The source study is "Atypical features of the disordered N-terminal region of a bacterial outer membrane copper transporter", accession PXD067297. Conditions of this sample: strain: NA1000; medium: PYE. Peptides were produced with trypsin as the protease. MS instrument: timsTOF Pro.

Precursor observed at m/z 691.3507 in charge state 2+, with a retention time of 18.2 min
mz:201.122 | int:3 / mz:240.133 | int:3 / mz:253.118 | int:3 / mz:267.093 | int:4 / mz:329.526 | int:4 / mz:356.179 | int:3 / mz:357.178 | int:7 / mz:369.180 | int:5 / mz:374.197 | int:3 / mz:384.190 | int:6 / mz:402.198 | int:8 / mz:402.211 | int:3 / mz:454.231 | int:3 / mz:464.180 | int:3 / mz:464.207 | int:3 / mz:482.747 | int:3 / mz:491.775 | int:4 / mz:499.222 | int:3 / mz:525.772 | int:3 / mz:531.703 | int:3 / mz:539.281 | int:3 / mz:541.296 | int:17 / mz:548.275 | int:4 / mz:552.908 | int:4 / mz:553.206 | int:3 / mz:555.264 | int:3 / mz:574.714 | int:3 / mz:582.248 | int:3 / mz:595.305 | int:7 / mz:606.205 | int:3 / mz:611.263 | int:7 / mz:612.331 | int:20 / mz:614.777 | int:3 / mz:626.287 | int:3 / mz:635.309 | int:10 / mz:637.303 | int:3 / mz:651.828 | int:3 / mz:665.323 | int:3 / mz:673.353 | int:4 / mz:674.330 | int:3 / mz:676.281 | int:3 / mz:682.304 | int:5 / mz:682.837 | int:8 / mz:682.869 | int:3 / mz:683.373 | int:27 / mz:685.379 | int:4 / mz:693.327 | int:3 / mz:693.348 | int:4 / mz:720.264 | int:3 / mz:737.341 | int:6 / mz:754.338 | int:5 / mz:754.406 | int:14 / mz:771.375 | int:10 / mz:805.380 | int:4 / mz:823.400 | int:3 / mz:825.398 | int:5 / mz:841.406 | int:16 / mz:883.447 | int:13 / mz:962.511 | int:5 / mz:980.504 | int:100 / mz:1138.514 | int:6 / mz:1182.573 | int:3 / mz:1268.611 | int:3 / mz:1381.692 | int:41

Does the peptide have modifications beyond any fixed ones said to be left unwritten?
No reportable modification.

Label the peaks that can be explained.
201.122: b2, 240.133: internal AAP, 356.179: y3-NH3, 384.190: b4-H2O, 402.198: b4, 541.296: y5, 595.305: y6-NH3, 611.263: b6-NH3, 612.331: y6, 626.287: y13-NH3++, 682.304: b7-NH3, 682.837: parent-NH3++, 683.373: y7, 754.406: y8, 823.400: b9-H2O, 841.406: b9, 883.447: y9, 980.504: y10, 1268.611: y13, 1381.692: parent

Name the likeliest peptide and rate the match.
LSSNPEAAAPAEPK
Match confidence: very high, 99%

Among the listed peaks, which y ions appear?
y5, y6, y7, y8, y9, y10 and y13.

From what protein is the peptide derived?
Small ribosomal subunit protein uS9 (rpsI, B8H554), residues 13 to 26.

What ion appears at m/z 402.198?
The peak at m/z 402.198 is b4: the first 4 residues (LSSN), charge 1+.

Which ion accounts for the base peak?
The peak at m/z 980.504 is y10: the last 10 residues (PEAAAPAEPK), charge 1+.